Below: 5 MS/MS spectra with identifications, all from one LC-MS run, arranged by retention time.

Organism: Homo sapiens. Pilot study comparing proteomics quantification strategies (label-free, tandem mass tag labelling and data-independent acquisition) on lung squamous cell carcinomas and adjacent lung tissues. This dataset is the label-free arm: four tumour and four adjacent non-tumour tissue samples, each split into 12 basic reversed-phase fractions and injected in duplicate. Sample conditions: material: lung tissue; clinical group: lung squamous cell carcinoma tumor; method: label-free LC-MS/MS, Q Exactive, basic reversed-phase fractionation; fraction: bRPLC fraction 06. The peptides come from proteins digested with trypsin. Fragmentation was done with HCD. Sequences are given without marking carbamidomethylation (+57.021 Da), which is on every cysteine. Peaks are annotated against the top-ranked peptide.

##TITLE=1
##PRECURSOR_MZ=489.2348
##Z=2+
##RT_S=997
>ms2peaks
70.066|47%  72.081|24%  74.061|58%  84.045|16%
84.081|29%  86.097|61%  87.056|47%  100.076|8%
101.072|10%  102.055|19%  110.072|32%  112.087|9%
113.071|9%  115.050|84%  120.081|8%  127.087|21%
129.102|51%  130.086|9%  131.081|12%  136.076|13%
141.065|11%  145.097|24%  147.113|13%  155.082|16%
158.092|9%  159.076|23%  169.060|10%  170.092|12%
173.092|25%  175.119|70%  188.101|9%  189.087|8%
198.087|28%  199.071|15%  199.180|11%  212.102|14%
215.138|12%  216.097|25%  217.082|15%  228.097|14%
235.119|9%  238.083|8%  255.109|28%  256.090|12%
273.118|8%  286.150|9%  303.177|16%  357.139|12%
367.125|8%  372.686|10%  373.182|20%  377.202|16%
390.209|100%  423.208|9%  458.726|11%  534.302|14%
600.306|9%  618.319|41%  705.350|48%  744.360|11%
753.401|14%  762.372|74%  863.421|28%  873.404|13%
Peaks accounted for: 175.119 -> y1 +R; 303.177 -> y2 +Q; 390.209 -> y3 +S; 618.319 -> y5 +EV; 705.350 -> y6 +S; 762.372 -> y7 +G; 863.421 -> y8 +T; 115.050 -> b1 +(carb)-A; 216.097 -> b2 +T; 273.118 -> b3 +G; 158.092 -> y1-NH3; 286.150 -> y2-NH3; 373.182 -> y3-NH3; 600.306 -> y5-H2O; 744.360 -> y7-H2O; 372.686 -> y7-H2O 2+; 423.208 -> y8-H2O 2+; 198.087 -> b2-H2O; 255.109 -> b3-H2O; 87.056 -> a1; 188.101 -> a2; 131.081 -> int. TG-CO; 141.065 -> int. TG-H2O; 159.076 -> int. TG; 189.087 -> int. SE-CO; 199.071 -> int. SE-H2O; 217.082 -> int. SE; 72.081 -> imm(V); 74.061 -> imm(T); 84.045 -> imm(E-H2O); 101.072 -> imm(Q); 102.055 -> imm(E); 112.087 -> imm(R-NH3)
Suggested sequence: (carb)-ATGSEVSQR
P(correct): 99%
Modifications: carbamylation on the N-terminus | Elemental formula: C37H64N14O17 | Calculated monoisotopic mass: 976.4574 Da | Bonds covered: 7 of 8 | Order not fixed by the main ion series: E5-V6

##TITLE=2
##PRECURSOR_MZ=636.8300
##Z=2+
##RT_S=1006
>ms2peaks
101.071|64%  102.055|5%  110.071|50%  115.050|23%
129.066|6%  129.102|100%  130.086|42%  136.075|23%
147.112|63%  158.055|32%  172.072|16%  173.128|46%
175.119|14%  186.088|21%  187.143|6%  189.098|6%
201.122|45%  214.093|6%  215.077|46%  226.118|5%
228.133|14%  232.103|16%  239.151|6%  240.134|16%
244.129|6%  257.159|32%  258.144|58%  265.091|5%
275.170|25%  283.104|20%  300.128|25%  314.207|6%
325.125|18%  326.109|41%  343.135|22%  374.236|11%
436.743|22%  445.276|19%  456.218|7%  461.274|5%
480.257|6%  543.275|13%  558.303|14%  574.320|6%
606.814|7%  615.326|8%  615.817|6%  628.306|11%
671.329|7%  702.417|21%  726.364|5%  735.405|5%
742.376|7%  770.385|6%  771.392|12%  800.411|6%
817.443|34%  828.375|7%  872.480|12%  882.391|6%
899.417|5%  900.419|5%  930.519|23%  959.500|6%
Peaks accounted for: 147.112 -> y1 +K; 275.170 -> y2 +Q; 374.236 -> y3 +V; 445.276 -> y4 +A; 574.320 -> y5 +E; 702.417 -> y6 +K; 817.443 -> y7 +D; 930.519 -> y8 +I; 558.303 -> y10 2+ +GQ; 158.055 -> b1 +(carb)-N; 215.077 -> b2 +G; 343.135 -> b3 +Q; 456.218 -> b4 +I; 828.375 -> b7 +DKE; 899.417 -> b8 +A; 129.102 -> y1-H2O; 130.086 -> y1-NH3; 257.159 -> y2-H2O; 258.144 -> y2-NH3; 800.411 -> y7-NH3; 325.125 -> b3-H2O; 326.109 -> b3-NH3; 882.391 -> b8-NH3; 628.306 -> prec-NH3 2+; 186.088 -> int. GQ; 228.133 -> int. VQ; 244.129 -> int. DK; 101.071 -> imm(Q); 102.055 -> imm(E); 900.419 -> b8 isotope
Suggested sequence: (carb)-NGQIDKEAVQK
P(correct): 99%
Modifications: carbamylation on the N-terminus | Elemental formula: C52H89N17O20 | Calculated monoisotopic mass: 1271.6470 Da | Bonds covered: 10 of 10 | Order not fixed by the main ion series: none

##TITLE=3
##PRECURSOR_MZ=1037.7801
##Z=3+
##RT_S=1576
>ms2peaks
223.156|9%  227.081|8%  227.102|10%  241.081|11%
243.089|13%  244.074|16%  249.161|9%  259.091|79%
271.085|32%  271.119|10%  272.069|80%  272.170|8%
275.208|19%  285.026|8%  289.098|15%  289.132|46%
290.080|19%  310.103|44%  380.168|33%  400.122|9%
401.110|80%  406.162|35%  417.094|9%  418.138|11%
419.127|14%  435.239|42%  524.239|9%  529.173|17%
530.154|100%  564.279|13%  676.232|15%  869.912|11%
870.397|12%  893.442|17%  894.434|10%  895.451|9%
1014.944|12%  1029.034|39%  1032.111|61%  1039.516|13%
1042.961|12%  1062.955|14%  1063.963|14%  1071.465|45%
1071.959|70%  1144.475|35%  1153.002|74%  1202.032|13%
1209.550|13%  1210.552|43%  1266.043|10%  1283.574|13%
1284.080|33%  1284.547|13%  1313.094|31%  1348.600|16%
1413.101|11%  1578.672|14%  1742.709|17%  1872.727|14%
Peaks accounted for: 275.208 -> y2 +KK; 435.239 -> y3 +C; 564.279 -> y4 +E; 893.442 -> y7 +SLE; 869.912 -> y14 2+; 1042.961 -> y17 2+ +GCE; 1071.465 -> y18 2+ +G; 1153.002 -> y19 2+ +Y; 1209.550 -> y20 2+ +I; 289.098 -> b2 +QC; 418.138 -> b3 +E; 1062.955 -> y18-NH3 2+; 271.085 -> b2-H2O; 272.069 -> b2-NH3; 400.122 -> b3-H2O; 401.110 -> b3-NH3; 529.173 -> b4-H2O; 530.154 -> b4-NH3; 676.232 -> b5-H2O; 1144.475 -> b19-H2O 2+; 1032.111 -> prec-NH3 3+; 241.081 -> int. EE-H2O; 259.091 -> int. EE; 289.132 -> int. CK; 290.080 -> int. CE; 406.162 -> int. EEF; 1071.959 -> y18 2+ isotope
Suggested sequence: QCEEFIYGGCEGNQNRFESLEECKK
P(correct): 90%
Modifications: only the fixed ones | Elemental formula: C129H195N37O47S3 | Calculated monoisotopic mass: 3110.3168 Da | Bonds covered: 11 of 24 | Order not fixed by the main ion series: Q1-C2, E4-F5, G9-E11, G12-E18, S19-E21

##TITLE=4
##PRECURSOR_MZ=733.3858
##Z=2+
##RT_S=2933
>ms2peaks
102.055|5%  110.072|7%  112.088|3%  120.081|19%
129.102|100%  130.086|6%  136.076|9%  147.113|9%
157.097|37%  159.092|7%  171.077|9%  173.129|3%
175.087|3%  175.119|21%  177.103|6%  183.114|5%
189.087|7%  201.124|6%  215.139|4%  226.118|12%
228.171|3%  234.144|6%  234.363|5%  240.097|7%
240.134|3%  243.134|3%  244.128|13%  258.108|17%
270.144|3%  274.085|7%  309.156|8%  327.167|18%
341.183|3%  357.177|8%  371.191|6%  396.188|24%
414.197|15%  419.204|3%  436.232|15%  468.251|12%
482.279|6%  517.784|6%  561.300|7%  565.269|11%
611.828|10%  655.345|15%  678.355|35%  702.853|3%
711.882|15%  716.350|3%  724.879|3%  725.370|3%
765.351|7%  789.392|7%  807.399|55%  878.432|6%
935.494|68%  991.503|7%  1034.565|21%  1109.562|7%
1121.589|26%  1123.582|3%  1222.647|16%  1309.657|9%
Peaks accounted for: 175.119 -> y1 +R; 436.232 -> y3 +NF; 565.269 -> y4 +E; 678.355 -> y5 +L; 807.399 -> y6 +E; 935.494 -> y7 +K; 468.251 -> y7 2+; 1034.565 -> y8 +V; 517.784 -> y8 2+; 1121.589 -> y9 +S; 561.300 -> y9 2+; 1222.647 -> y10 +T; 611.828 -> y10 2+; 1309.657 -> y11 +S; 655.345 -> y11 2+; 157.097 -> b1 +(carb)-I; 244.128 -> b2 +S; 419.204 -> y3-NH3; 789.392 -> y6-H2O; 226.118 -> b2-H2O; 327.167 -> b3-H2O; 414.197 -> b4-H2O; 129.102 -> a1; 724.879 -> prec-NH3 2+; 171.077 -> int. ST-H2O; 189.087 -> int. ST; 215.139 -> int. EL-CO; 228.171 -> int. VK; 243.134 -> int. EL; 357.177 -> int. LEN; 102.055 -> imm(E); 112.088 -> imm(R-NH3); 120.081 -> imm(F)
Suggested sequence: (carb)-ISTSVKELENFR
P(correct): 99%
Modifications: carbamylation on the N-terminus | Elemental formula: C63H104N18O22 | Calculated monoisotopic mass: 1464.7573 Da | Bonds covered: 10 of 11 | Order not fixed by the main ion series: N10-F11

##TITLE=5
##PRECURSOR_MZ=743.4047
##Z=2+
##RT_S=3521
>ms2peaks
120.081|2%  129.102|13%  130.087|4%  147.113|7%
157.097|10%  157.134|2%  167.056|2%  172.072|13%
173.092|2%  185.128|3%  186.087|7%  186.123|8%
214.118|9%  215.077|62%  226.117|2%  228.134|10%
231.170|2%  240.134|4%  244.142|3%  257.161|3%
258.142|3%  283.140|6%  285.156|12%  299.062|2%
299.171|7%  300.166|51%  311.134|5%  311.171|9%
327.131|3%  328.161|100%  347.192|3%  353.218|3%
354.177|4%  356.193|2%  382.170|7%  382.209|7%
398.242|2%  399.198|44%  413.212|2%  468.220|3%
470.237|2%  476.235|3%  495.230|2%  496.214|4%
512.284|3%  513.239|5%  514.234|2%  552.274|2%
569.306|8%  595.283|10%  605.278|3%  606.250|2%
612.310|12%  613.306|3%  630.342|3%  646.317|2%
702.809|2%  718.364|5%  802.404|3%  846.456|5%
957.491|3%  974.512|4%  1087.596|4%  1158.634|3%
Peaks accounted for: 147.113 -> y1 +K; 347.192 -> y3 +AE; 476.235 -> y4 +E; 605.278 -> y5 +E; 718.364 -> y6 +L; 846.456 -> y7 +K; 974.512 -> y8 +Q; 1087.596 -> y9 +L; 1158.634 -> y10 +A; 630.342 -> y11 2+ +T; 129.102 -> y1-H2O; 130.087 -> y1-NH3; 258.142 -> y2-H2O; 957.491 -> y8-NH3
Suggested sequence: (ac)-LATALQKLEEAEK
P(correct): 90%
Modifications: acetylation on the N-terminus | Elemental formula: C65H112N16O23 | Calculated monoisotopic mass: 1484.8086 Da | Bonds covered: 10 of 12 | Order not fixed by the main ion series: L1-A2, A11-E12